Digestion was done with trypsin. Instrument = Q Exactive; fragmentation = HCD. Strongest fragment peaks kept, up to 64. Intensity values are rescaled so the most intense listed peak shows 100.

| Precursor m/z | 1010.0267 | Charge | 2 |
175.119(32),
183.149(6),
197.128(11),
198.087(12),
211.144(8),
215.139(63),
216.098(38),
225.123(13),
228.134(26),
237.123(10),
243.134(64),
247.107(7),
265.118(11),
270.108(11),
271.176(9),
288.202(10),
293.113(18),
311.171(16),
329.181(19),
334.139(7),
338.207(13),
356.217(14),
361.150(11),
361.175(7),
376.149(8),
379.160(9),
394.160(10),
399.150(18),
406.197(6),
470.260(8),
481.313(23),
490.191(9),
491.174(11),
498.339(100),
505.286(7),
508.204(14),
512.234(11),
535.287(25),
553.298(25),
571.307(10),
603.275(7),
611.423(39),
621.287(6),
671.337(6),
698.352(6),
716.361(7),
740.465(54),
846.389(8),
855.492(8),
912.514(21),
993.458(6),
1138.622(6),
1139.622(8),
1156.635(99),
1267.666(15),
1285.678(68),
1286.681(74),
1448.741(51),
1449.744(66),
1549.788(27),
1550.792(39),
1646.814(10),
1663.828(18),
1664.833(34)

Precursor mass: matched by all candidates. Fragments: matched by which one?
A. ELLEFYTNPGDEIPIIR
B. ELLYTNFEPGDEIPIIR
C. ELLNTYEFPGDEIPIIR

The answer is C, ELLNTYEFPGDEIPIIR.

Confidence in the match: firm
Annotated peaks:
* 175.119 = y1
* 183.149 = internal-IP-CO
* 198.087 = internal-NT-H2O
* 211.144 = internal-IP
* 215.139 = a2
* 216.098 = internal-NT
* 225.123 = b2-H2O
* 228.134 = internal-LN
* 237.123 = internal-TY-CO
* 243.134 = b2
* 247.107 = internal-TY-H2O
* 265.118 = internal-TY
* 270.108 = internal-PGD
* 271.176 = y2-NH3
* 288.202 = y2
* 293.113 = internal-YE
* 311.171 = internal-LNT-H2O
* 329.181 = internal-LNT
* 338.207 = b3-H2O
* 356.217 = b3
* 361.150 = internal-NTY-H2O
* 376.149 = internal-TYE-H2O
* 379.160 = internal-NTY
* 394.160 = internal-TYE
* 399.150 = internal-PGDE
* 470.260 = b4
* 481.313 = y4-NH3
* 498.339 = y4
* 505.286 = y9++
* 508.204 = internal-NTYE
* 512.234 = internal-PGDEI
* 553.298 = b5-H2O
* 571.307 = b5
* 611.423 = y5
* 716.361 = b6-H2O
* 740.465 = y6
* 846.389 = b7-NH3
* 855.492 = y7
* 912.514 = y8
* 993.458 = b8-NH3
* 1138.622 = y10-H2O
* 1139.622 = y10-H2O M+1
* 1156.635 = y10
* 1267.666 = y11-H2O
* 1285.678 = y11
* 1286.681 = y11 M+1
* 1448.741 = y12
* 1449.744 = y12 M+1
* 1549.788 = y13
* 1550.792 = y13 M+1
* 1646.814 = y14-NH3
* 1663.828 = y14
* 1664.833 = y14 M+1